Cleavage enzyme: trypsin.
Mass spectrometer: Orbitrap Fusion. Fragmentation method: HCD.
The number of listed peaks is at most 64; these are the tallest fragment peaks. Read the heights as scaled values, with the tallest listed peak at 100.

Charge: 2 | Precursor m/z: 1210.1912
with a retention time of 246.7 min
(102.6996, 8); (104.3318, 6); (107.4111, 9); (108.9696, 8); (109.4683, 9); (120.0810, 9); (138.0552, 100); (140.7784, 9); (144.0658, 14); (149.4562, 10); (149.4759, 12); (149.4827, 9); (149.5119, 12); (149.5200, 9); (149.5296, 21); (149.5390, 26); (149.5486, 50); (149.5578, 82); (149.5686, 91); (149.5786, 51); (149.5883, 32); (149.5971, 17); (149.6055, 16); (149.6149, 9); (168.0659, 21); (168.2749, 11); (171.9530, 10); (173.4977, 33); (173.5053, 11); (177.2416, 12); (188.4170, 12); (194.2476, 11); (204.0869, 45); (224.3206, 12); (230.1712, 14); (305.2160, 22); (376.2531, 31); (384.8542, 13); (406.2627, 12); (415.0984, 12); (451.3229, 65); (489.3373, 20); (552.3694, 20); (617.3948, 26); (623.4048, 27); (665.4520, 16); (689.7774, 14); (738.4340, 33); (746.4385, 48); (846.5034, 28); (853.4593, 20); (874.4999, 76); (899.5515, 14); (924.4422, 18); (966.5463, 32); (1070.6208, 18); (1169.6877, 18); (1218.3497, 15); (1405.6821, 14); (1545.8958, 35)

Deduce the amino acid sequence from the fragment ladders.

With a charge of 2+, the precursor at m/z 1210.1912 amounts to 2418.368 Da as a neutral molecule.

From a start of water plus a proton (19.018), the y ions read from the C-terminal end:
y1 451.3229: +432.3051 = K(+304.21)
y2 552.3694: +101.0465 = T
y3 623.4048: +71.0354 = A
y4 738.4340: +115.0292 = D
y5 853.4593: +115.0253 = D
y6 966.5463: +113.0870 = L/I
y? 1545.8958: +579.3495 = a gap that could be K(+304.21) + M(+15.99)
Subtract the last y ion from the whole peptide (MH+): 873.48 = a gap (residues unknown)

b ladder, starting at 1.007 for a proton, read from the N-terminus:
b1 376.2531: +375.2458 = A with the terminal +304.21
b2 489.3373: +113.0842 = L/I
b3 617.3948: +128.0575 = Q
b4 746.4385: +129.0437 = E
b5 874.4999: +128.0614 = Q
b7 1070.6208: +196.1209 = a gap that could be P + V
b8 1169.6877: +99.0669 = V

Given the precursor mass, the b ion at 1169.6877 and the y ion at 966.5463 break bonds that are 284.15 apart: a gap that could be Q + R

That gives [+304.2071]-ALQEQ[gap 196.1209]V[gap 284.15]LDDATK[+304.2071]; these steps do not settle the rest. Any L could be I.

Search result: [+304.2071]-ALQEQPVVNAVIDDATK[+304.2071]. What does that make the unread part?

Gap 196.1209 -> PV (196.121)
Gap 284.15 -> NAV (284.148)
Its calculated mass is 2418.362 Da, and the precursor gives 2418.368.

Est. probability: 99%
Marked peaks: 451.3229 is y1 | 552.3694 is y2 | 623.4048 is y3 | 738.4340 is y4 | 853.4593 is y5 | 966.5463 is y6 | 1545.8958 is y12 | 376.2531 is b1 | 489.3373 is b2 | 617.3948 is b3 | 746.4385 is b4 | 874.4999 is b5 | 1070.6208 is b7 | 1169.6877 is b8 | 846.5034 is a5 | 305.2160 is cleaved tag